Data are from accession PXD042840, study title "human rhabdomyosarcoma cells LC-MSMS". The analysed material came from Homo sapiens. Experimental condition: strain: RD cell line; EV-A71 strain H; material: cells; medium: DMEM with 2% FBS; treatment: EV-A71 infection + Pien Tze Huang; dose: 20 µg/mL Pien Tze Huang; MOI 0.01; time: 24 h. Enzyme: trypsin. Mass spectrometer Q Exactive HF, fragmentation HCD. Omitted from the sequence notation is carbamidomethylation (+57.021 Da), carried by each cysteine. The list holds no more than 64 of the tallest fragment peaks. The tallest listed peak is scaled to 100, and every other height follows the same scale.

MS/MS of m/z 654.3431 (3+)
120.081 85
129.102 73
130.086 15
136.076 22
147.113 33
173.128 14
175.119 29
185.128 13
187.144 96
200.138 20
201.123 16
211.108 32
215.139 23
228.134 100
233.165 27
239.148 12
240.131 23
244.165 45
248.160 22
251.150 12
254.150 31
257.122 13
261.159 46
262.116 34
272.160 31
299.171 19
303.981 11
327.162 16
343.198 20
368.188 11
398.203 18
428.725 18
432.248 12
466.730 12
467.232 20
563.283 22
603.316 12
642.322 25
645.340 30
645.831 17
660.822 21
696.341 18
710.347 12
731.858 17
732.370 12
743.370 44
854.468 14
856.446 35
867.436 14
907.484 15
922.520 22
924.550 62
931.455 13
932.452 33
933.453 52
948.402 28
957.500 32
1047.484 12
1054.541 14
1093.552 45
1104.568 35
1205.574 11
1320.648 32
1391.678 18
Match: VQASLAAN[+0.9840]TFTITGHAETK
Chance of being right: 99%
PTMs: deamidation on N8; Molecular formula: C85H137N23O30; Error: +8.8 ppm; Backbone bonds with an ion: 14 of 18; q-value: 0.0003; Order not shown by the fragments: S4-L5, G14-E17
Peak labels: 120.081 -> Imm-F, 129.102 -> y1-H2O, 130.086 -> y1-NH3, 147.113 -> y1, 200.138 -> a2, 211.108 -> b2-NH3, 228.134 -> b2, 248.160 -> y2, 254.150 -> internal ASL-H2O, 272.160 -> internal ASL, 299.171 -> b3, 343.198 -> internal ASLA, 368.188 -> b4-H2O, 428.725 -> y8++, 603.316 -> y11++, 642.322 -> y6, 660.822 -> y12++, 696.341 -> y13++, 731.858 -> y14++, 743.370 -> y7, 856.446 -> y8, 867.436 -> y17++, 931.455 -> y18++, 957.500 -> y9, 1104.568 -> y10, 1320.648 -> y12, 1391.678 -> y13